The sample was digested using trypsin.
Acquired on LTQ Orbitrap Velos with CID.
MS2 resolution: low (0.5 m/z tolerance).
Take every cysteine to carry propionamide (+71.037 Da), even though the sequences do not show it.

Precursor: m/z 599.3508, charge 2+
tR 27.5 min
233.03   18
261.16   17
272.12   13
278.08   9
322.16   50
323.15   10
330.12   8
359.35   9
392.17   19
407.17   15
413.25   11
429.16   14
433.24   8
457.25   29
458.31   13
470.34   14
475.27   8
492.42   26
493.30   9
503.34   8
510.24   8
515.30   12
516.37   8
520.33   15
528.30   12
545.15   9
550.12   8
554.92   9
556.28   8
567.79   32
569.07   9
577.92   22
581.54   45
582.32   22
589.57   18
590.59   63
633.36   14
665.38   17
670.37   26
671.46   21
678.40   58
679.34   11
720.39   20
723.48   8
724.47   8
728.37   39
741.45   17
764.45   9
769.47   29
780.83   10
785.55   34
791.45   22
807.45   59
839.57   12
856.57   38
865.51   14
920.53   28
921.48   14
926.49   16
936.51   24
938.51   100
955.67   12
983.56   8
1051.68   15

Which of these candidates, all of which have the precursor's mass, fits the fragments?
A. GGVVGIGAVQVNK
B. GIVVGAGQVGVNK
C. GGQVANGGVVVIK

Candidate C, GGQVANGGVVVIK. Count the b and y ions that match: 4 for A, 4 for B and 11 for C.

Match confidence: 99%
Labelled peaks:
359.35	y(3)
413.25	b(5)
510.24	b(6)-NH3
556.28	a(7)
590.59	prec-H2O++
723.48	b(9)-NH3
785.55	y(8)
839.57	b(10) or y(9)-NH3
856.57	y(9)
920.53	b(11)-H2O
938.51	b(11)
955.67	y(10)
1051.68	b(12)